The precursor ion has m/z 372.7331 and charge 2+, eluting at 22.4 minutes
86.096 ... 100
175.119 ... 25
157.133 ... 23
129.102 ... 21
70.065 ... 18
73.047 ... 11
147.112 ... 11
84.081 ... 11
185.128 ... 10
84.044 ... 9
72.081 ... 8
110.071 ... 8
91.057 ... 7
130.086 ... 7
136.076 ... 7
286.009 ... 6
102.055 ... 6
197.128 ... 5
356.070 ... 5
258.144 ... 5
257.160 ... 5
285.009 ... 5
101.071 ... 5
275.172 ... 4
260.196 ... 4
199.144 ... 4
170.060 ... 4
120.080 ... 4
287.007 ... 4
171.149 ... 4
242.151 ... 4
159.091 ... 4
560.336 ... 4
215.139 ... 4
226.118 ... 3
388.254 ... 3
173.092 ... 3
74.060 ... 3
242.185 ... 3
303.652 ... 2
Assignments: y1 +K at 147.112, y2 +Q at 275.172, y3 +L at 388.254, y5 +TA at 560.336, b2 +LA at 185.128, y1-H2O at 129.102, y1-NH3 at 130.086, y2-H2O at 257.160, y2-NH3 at 258.144, a2 at 157.133, AT internal at 173.092, LQ internal at 242.151, imm T at 74.060, imm Q-NH3 at 84.044, imm K-NH3 at 84.081, imm L/I at 86.096, imm Q at 101.071
Sequences that fit:
1. LATALQK (60%)
2. something unlisted (40%)

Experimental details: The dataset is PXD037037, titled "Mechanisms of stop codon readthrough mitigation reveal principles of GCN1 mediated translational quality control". Species listed for the study: Caenorhabditis elegans and Homo sapiens. Digestion: trypsin. Spectra were recorded on Q Exactive HF using HCD fragmentation.